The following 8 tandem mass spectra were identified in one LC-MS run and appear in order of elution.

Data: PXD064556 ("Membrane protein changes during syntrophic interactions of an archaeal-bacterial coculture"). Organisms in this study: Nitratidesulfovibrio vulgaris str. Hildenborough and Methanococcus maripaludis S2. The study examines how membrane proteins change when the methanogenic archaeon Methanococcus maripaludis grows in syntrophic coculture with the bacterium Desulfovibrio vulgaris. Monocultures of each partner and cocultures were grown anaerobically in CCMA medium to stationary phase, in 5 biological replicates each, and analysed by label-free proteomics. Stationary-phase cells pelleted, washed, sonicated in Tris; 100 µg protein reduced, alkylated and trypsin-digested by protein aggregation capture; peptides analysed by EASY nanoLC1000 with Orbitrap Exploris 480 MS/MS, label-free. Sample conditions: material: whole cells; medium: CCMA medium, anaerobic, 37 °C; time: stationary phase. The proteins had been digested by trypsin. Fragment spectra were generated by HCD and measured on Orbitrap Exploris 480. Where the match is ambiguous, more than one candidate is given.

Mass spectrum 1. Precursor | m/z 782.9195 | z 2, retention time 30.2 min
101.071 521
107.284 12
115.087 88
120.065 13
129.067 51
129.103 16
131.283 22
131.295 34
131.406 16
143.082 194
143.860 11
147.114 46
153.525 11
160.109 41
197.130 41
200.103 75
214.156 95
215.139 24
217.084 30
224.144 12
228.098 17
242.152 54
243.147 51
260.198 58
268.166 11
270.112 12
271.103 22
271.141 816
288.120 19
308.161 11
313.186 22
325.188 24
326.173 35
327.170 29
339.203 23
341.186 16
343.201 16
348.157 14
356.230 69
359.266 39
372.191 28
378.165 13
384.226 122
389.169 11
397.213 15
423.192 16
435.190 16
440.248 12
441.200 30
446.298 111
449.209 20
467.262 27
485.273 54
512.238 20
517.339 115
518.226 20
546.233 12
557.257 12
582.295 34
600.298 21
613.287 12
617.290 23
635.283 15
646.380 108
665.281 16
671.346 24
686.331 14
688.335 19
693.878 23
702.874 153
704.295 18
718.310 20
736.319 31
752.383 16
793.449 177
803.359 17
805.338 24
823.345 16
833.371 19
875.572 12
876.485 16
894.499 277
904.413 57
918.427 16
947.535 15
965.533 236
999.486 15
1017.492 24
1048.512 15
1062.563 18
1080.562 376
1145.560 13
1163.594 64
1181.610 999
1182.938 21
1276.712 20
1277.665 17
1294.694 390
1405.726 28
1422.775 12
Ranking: {"AAQITDATFEASVLK": "99%"}
Explained peaks: [(1181.610, "y11"), (271.141, "b3"), (101.071, "Q immonium"), (1294.694, "y12"), (1080.562, "y10"), (894.499, "y8"), (965.533, "y9"), (143.082, "b2"), (793.449, "y7"), (702.874, "y13-H2O(2+)"), (384.226, "b4"), (517.339, "y5"), (446.298, "y4"), (646.380, "y6"), (214.156, "internal QI-CO"), (115.087, "a2"), (200.103, "internal AQ"), (356.230, "a4"), (1163.594, "y11-H2O"), (260.198, "y2"), (242.152, "internal QI"), (485.273, "b5"), (243.147, "a3"), (147.114, "y1"), (197.130, "internal IT-H2O"), (359.266, "y3"), (582.295, "b6-H2O"), (217.084, "internal TD"), (1405.726, "y13-NH3"), (467.262, "b5-H2O"), (671.346, "b7"), (215.139, "internal IT"), (325.188, "internal QIT-H2O"), (313.186, "internal AQI"), (600.298, "b6"), (288.120, "internal TDA"), (1277.665, "y12-NH3"), (435.190, "internal DATF"), (129.103, "y1-H2O"), (876.485, "y8-H2O"), (343.201, "internal QIT"), (348.157, "internal FEA"), (378.165, "internal TFE"), (270.112, "internal TDA-H2O"), (389.169, "internal TDAT")]

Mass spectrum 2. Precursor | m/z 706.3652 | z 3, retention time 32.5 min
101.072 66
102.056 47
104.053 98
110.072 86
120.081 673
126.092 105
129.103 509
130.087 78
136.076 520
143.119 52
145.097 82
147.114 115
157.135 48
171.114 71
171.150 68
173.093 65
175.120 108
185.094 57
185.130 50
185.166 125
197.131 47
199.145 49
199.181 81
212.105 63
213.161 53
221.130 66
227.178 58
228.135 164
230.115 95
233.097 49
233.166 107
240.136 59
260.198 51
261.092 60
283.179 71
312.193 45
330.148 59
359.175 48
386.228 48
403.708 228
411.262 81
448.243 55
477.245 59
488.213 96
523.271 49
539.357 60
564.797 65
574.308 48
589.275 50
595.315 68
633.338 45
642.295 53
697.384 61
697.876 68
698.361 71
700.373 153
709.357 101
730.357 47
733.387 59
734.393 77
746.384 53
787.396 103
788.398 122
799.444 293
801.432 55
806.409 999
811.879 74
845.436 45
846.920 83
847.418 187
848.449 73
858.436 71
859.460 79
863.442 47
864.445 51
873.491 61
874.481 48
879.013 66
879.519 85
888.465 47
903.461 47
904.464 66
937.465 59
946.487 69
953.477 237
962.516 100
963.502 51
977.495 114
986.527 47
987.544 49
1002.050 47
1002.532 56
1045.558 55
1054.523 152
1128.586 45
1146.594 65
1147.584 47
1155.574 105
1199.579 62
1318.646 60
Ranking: {"MEKPTLVYTTFPNFETAK": "99%"}
Explained peaks: [(806.409, "y7"), (120.081, "F immonium"), (136.076, "Y immonium"), (129.103, "y1-H2O"), (799.444, "b7"), (953.477, "y8"), (403.708, "y7(2+)"), (700.373, "b6"), (1054.523, "y9"), (185.166, "internal LV-CO"), (788.398, "y7-H2O"), (147.114, "y1"), (1155.574, "y10"), (709.357, "y6"), (962.516, "b8"), (104.053, "M immonium"), (488.213, "internal PNFE"), (145.097, "internal TA-CO"), (411.262, "internal PTLV"), (130.087, "y1-NH3"), (595.315, "y5"), (1146.594, "b10-H2O"), (173.093, "internal TA"), (212.105, "internal PN"), (1318.646, "y11"), (261.092, "b2"), (477.245, "y8(2+)"), (1045.558, "b9-H2O"), (448.243, "y4"), (213.161, "internal LV"), (233.097, "a2"), (523.271, "b9-H2O(2+)"), (359.175, "internal FPN"), (1147.584, "b10-NH3"), (102.056, "E immonium"), (312.193, "internal PTL")]

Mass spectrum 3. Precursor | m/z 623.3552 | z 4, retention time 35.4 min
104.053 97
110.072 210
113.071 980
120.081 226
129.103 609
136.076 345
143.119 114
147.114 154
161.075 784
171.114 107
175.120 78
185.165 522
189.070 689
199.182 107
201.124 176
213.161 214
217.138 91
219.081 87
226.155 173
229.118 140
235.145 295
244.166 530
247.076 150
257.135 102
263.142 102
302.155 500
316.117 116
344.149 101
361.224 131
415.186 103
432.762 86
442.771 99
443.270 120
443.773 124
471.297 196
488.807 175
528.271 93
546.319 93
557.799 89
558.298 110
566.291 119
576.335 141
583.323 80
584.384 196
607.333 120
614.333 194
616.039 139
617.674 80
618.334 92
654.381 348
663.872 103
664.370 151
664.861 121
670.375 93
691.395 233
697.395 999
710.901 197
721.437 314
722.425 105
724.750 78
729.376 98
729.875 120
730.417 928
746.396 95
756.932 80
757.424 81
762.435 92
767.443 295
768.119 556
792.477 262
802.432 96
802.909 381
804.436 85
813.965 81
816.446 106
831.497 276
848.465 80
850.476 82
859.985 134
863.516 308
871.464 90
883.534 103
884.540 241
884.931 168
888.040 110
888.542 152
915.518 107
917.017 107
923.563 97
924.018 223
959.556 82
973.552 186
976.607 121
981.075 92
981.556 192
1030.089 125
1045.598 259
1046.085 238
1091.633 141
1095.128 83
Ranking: {"GMLVEDALKISNKDIAAHLGGLPK": "99%"}
Explained peaks: [(697.395, "y20(3+)"), (730.417, "y21(3+)"), (161.075, "a2"), (189.070, "b2"), (129.103, "y1-H2O"), (768.119, "y22(3+)"), (244.166, "y2"), (185.165, "internal LV-CO"), (302.155, "b3"), (654.381, "y19(3+)"), (721.437, "y7"), (863.516, "y9"), (767.443, "y15(2+)"), (831.497, "y16(2+)"), (792.477, "y8"), (1045.598, "y20(2+)"), (691.395, "b13-H2O(2+)"), (213.161, "internal LV"), (110.072, "H immonium"), (710.901, "y14(2+)"), (471.297, "y5"), (584.384, "y6"), (201.124, "internal IS"), (488.807, "y10(2+)"), (226.155, "y2-H2O"), (147.114, "y1"), (888.542, "y17(2+) M+1"), (576.335, "y22(4+)"), (1091.633, "y11"), (616.039, "y18(3+)"), (361.224, "y7(2+)"), (976.607, "y10"), (316.117, "internal EDA"), (143.119, "internal LG-CO"), (888.040, "y17(2+)"), (171.114, "internal LG"), (415.186, "internal VEDA"), (344.149, "internal VED"), (104.053, "M immonium"), (923.563, "y18(2+)"), (546.319, "y11(2+)"), (981.075, "y19(2+)"), (1095.128, "y21(2+)"), (959.556, "y10-NH3")]

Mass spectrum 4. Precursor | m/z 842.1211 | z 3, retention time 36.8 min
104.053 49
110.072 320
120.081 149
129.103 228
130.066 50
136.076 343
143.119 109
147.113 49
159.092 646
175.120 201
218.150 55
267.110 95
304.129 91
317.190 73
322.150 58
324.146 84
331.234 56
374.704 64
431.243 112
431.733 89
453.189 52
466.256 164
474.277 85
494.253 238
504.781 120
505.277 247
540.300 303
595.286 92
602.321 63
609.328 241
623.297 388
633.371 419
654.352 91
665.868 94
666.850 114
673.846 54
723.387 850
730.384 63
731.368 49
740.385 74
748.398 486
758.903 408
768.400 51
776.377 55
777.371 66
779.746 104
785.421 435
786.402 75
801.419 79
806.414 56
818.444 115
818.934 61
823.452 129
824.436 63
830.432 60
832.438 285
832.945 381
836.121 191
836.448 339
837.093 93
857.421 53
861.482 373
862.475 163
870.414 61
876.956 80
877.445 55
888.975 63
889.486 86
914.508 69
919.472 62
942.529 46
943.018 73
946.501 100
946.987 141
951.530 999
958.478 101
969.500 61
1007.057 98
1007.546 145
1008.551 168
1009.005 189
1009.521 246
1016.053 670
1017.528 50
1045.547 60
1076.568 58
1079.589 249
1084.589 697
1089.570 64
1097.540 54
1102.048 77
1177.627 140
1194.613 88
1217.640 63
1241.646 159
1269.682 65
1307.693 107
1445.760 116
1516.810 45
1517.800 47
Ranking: {"GLWHEPLRLDLDAFIDKTQTR": "99%"}
Explained peaks: [(951.530, "y16(2+)"), (723.387, "b12(2+)"), (1084.589, "y18(2+)"), (1016.053, "y17(2+)"), (159.092, "W immonium"), (748.398, "y6"), (785.421, "y19(3+)"), (633.371, "y5"), (758.903, "b13(2+)"), (623.297, "b5"), (832.945, "b14(2+) M+1"), (861.482, "y7"), (836.448, "prec-NH3(3+)"), (110.072, "H immonium"), (540.300, "y9(2+)"), (832.438, "b14(2+)"), (1079.589, "y9"), (505.277, "y4"), (609.328, "b10(2+)"), (494.253, "b4"), (175.120, "y1"), (836.121, "prec-H2O(3+)"), (1008.551, "y8"), (466.256, "a4"), (120.081, "F immonium"), (1007.546, "y17-NH3(2+)"), (1177.627, "y19(2+)"), (504.781, "y8(2+)"), (1445.760, "b12"), (431.243, "y7(2+)"), (143.119, "a2"), (1307.693, "y11"), (946.501, "b16(2+)"), (1007.057, "y17-H2O(2+)"), (267.110, "internal HE"), (665.868, "b11(2+)"), (654.352, "y11(2+)"), (1194.613, "y10"), (324.146, "internal WH"), (317.190, "y5(2+)"), (943.018, "y16-NH3(2+)"), (374.704, "y6(2+)"), (1217.640, "b10"), (730.384, "y6-H2O"), (888.975, "b15(2+)"), (453.189, "internal WHE"), (768.400, "y13(2+)"), (731.368, "y6-NH3"), (1517.800, "y13-H2O"), (942.529, "y16-H2O(2+)"), (1516.810, "b13")]

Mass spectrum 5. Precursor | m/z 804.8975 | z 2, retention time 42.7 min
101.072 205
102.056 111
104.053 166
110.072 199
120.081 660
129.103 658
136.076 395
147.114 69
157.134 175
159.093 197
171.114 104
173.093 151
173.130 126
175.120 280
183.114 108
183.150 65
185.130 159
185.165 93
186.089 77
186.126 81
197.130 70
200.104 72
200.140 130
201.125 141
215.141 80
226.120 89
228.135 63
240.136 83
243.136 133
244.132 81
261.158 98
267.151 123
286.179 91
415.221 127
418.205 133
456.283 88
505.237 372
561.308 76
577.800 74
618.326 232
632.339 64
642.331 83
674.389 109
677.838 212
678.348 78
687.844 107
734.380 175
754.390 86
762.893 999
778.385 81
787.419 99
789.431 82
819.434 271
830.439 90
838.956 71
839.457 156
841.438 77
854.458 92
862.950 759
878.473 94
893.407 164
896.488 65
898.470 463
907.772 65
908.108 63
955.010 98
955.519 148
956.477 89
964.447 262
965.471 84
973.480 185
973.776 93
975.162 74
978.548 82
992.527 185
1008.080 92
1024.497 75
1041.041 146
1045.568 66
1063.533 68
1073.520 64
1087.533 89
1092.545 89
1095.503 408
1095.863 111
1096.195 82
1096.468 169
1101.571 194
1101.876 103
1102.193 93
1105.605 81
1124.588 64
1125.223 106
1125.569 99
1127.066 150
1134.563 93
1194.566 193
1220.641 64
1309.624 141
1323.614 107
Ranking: {"TALEVMADMEETLR": "90%"}
Explained peaks: [(1095.503, "y9"), (175.120, "y1"), (964.447, "y8"), (1194.566, "y10"), (104.053, "M immonium"), (893.407, "y7"), (173.093, "b2"), (415.221, "b4"), (102.056, "E immonium"), (1323.614, "y11"), (286.179, "b3"), (778.385, "y6")]

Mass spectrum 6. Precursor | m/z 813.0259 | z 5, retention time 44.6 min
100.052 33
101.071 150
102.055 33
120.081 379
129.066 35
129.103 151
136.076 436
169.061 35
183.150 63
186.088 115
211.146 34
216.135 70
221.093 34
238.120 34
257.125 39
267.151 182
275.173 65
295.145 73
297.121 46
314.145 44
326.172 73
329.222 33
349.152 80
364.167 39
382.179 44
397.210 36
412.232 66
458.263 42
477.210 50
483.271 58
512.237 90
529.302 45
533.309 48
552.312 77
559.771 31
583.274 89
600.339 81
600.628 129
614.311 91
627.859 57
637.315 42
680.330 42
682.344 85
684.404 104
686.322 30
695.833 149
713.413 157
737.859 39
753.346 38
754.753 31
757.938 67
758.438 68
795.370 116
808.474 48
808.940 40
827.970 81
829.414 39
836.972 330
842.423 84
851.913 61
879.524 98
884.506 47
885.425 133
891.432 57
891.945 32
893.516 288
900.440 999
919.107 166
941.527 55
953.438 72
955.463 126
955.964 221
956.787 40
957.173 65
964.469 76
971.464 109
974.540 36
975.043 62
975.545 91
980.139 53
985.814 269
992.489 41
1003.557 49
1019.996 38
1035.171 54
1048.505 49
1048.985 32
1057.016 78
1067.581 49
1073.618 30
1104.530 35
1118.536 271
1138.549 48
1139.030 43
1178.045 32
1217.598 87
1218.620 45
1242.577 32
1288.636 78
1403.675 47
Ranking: {"SKIEAALVEKNALFTGLYGQQPLDADAVFEEVMAHGAK": "99%"}
Explained peaks: [(900.440, "y17(2+)"), (136.076, "Y immonium"), (120.081, "F immonium"), (836.972, "b16(2+)"), (893.516, "b17(2+)"), (1118.536, "y10"), (955.964, "y18-NH3(2+)"), (713.413, "b7"), (129.103, "y1-H2O"), (101.071, "Q immonium"), (600.628, "y17(3+)"), (955.463, "y18-H2O(2+)"), (795.370, "y15(2+)"), (186.088, "internal NA"), (971.464, "y9"), (684.404, "b13(2+)"), (614.311, "y6"), (975.545, "b18(2+) M+1"), (512.237, "internal PLDAD"), (583.274, "internal PLDADA"), (1217.598, "y11"), (842.423, "y8"), (600.339, "b6"), (827.970, "b16-H2O(2+)"), (349.152, "internal YGQ"), (1057.016, "y20(2+)"), (1288.636, "y12"), (964.469, "y18(2+)"), (326.172, "internal PLD"), (216.135, "b2"), (758.438, "b14(2+) M+1"), (757.938, "b14(2+)"), (412.232, "y4"), (275.173, "y3"), (183.150, "internal PL-CO"), (975.043, "b18(2+)"), (851.913, "y16(2+)"), (483.271, "y5"), (627.859, "b12(2+)"), (891.432, "y17-H2O(2+)"), (941.527, "b9"), (477.210, "internal YGQQ"), (1048.505, "y20-NH3(2+)"), (1067.581, "b20(2+)"), (1003.557, "b19(2+)"), (1138.549, "y21(2+)"), (1403.675, "y13"), (884.506, "b17-H2O(2+)"), (529.302, "b5"), (458.263, "b4"), (257.125, "internal QQ"), (737.859, "y14(2+)"), (1019.996, "y19-NH3(2+)"), (397.210, "internal PLDA"), (129.066, "internal GA"), (211.146, "internal PL"), (221.093, "internal YG"), (102.055, "E immonium"), (329.222, "b3"), (559.771, "y10(2+)"), (754.753, "b21(3+)")]

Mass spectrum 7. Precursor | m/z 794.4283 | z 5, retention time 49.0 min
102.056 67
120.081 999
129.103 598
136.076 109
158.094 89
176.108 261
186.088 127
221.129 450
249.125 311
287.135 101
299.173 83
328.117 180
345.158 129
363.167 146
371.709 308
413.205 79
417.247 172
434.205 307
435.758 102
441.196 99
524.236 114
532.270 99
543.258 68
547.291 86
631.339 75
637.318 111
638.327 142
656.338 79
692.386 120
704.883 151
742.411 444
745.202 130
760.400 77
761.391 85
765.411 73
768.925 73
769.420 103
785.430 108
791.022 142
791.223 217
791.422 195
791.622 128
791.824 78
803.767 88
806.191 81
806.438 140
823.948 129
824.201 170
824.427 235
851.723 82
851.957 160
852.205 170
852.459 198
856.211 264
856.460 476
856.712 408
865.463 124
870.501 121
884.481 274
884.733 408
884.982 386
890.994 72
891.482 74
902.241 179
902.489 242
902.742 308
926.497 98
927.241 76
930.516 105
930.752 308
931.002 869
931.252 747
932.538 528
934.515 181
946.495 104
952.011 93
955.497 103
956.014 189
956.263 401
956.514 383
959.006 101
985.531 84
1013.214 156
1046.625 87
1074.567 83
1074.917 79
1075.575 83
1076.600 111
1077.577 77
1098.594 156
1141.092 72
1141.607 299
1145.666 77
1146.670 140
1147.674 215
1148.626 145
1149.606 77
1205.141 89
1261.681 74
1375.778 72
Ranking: {"FTNAIEAGKSLNEAIKEEIEMIKFIYDKPIDAQAK": "99%"}
Explained peaks: [(120.081, "F immonium"), (129.103, "y1-H2O"), (221.129, "a2"), (742.411, "y7"), (249.125, "b2"), (371.709, "y7(2+)"), (434.205, "b4"), (791.223, "prec-NH3(5+) M+1"), (791.422, "prec-NH3(5+) M+2"), (417.247, "y4"), (704.883, "y12(2+)"), (363.167, "b3"), (791.022, "prec-NH3(5+)"), (345.158, "b3-H2O"), (791.622, "prec-NH3(5+) M+3"), (870.501, "y8"), (136.076, "Y immonium"), (946.495, "y16-H2O(2+)"), (769.420, "y13(2+) M+1"), (955.497, "y16(2+)"), (435.758, "y8(2+)"), (287.135, "internal TNA"), (532.270, "y5"), (1205.141, "y20(2+)"), (803.767, "y20(3+)"), (547.291, "b5"), (985.531, "y9"), (299.173, "internal NAI"), (1074.567, "y28(3+)"), (760.400, "y13-NH3(2+)"), (631.339, "y11(2+)"), (1261.681, "y11"), (768.925, "y13(2+)"), (1141.092, "y19(2+)"), (890.994, "y15(2+)"), (102.056, "E immonium")]

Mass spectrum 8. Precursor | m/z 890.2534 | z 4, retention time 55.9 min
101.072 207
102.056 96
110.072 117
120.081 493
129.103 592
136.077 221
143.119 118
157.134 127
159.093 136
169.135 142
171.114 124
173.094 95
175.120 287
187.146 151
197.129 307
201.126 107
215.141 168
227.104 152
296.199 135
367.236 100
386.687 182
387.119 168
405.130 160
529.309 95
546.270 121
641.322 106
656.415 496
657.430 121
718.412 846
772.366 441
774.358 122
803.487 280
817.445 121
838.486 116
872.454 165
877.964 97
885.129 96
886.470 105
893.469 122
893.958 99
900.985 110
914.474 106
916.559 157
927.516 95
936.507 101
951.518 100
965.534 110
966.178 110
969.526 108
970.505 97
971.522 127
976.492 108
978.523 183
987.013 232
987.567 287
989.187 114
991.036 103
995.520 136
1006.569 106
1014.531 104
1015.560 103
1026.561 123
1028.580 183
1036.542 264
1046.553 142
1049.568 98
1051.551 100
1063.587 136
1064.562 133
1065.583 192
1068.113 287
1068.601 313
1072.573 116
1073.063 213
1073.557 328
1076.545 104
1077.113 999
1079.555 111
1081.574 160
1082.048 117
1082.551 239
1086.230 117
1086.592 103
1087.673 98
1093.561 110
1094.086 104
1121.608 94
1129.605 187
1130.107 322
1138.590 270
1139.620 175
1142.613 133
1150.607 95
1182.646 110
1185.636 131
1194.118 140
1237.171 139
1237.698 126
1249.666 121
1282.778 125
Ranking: {"VDLTRDDPVAQALLHSLGSSSIPVVALFPTGLLR": "90%"}
Explained peaks: [(656.415, "y6"), (120.081, "F immonium"), (1073.557, "b21-NH3(2+)"), (1130.107, "b22-NH3(2+)"), (175.120, "y1"), (803.487, "y7"), (1138.590, "b22(2+)"), (1082.551, "b10"), (1073.063, "b21-H2O(2+)"), (101.072, "Q immonium"), (1129.605, "b22-H2O(2+)"), (916.559, "y8"), (296.199, "internal PVV"), (1282.778, "y12"), (110.072, "H immonium"), (1082.048, "b21(2+)"), (914.474, "b17-NH3(2+)"), (641.322, "b12(2+)"), (367.236, "internal PVVA"), (951.518, "b18(2+)")]